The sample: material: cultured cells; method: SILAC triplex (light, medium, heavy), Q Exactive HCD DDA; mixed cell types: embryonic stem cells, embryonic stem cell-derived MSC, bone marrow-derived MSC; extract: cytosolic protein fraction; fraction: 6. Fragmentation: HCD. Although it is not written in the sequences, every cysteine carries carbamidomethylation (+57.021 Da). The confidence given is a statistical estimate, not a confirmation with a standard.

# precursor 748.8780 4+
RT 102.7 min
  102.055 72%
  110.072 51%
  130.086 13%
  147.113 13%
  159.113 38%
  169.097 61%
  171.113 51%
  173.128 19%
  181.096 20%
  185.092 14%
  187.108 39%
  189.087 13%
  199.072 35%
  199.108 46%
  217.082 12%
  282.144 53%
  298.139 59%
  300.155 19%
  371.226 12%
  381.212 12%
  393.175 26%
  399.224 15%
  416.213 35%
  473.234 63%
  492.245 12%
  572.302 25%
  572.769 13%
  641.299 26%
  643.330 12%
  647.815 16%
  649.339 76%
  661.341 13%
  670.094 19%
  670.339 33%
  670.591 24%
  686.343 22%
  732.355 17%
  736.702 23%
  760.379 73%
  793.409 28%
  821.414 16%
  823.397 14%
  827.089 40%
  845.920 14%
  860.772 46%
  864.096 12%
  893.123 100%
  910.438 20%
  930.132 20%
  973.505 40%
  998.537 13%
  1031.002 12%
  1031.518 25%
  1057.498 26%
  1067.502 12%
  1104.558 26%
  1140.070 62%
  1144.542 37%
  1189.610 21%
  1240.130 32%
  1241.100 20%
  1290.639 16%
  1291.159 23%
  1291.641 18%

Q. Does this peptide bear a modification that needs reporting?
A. No, nothing to report.

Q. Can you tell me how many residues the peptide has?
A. The peptide has 29 residues.

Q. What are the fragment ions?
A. y26^3 (893.123); y19^3 (649.339); y22^3 (760.379); immonium E (102.055); y5 (473.234); y22^2 (1140.070); b2-18 (169.097); b3-18 (298.139); internal PTT-18 (282.144); internal VA (171.113); immonium H (110.072); y25^3 (860.772); internal PT (199.108); y19^2 (973.505); y24^3 (827.089); b2 (187.108); a2 (159.113); y11 (1144.542); y4 (416.213); internal SE-18 (199.072); y26^4 isotope (670.339); y24^2 (1240.130); y23^3 (793.409); y21^2 (1104.558); y10 (1057.498); y12^2 (641.299); y6 (572.302); y26^4 2nd isotope (670.591); y21^3 (736.702); y7 (686.343); y23^2 (1189.610); y9 (910.438); internal PT-18 (181.096); y26^4 (670.094); internal PTT (300.155); y25^2 (1290.639); internal PTTV (399.224); y17^2 (845.920); y8 (823.397); internal SE-28 (189.087); y1-17 (130.086); y11^2 (572.769); y1 (147.113); y20^2 (1031.002); internal SE (217.082); b12-17^2 (643.330)

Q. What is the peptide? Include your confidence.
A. VSEPTTVAFDVRPGGVVHSFSHNVGPGDK [0.99]